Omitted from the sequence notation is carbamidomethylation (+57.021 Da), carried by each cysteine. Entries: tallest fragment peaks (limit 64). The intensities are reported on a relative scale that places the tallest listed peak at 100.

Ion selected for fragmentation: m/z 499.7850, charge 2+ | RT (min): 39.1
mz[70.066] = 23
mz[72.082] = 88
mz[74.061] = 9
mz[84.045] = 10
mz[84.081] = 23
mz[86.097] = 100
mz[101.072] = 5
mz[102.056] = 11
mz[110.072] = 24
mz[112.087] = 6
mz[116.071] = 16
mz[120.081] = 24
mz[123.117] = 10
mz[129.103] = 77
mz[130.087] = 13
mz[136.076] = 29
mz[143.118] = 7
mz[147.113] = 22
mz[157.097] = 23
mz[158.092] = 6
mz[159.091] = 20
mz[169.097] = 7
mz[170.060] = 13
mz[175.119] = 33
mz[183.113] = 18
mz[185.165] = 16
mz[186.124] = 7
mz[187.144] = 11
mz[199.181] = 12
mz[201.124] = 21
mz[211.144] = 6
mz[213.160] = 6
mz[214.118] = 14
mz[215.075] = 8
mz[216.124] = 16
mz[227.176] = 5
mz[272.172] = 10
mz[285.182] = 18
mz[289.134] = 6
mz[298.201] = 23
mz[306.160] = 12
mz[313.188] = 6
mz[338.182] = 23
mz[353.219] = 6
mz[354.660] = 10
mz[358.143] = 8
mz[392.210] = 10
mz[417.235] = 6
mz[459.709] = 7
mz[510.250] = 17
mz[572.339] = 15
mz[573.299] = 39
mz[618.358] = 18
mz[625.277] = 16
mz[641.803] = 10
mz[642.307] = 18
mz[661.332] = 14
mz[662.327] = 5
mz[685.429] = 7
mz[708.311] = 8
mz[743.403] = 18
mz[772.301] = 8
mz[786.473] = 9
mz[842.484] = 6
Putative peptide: GVVGLPNGTGK [99%]
Mods: none | Matched intensity: 41% | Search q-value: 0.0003 | Neutral mass: 997.555 Da | Order not fixed by the main ion series: G1-V2, P6-G10
Annotation:
y1	147.113
y6	573.299
y8	743.403
b2	157.097
b4	313.188
y1-NH3	130.087
y2-H2O	186.124
a2	129.103
P immonium	70.066
V immonium	72.082
T immonium	74.061
K-NH3 immonium	84.081
L/I immonium	86.097

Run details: Cleavage enzyme: trypsin. The mass spectrometer used was Q Exactive HF-X, with HCD as the fragmentation method.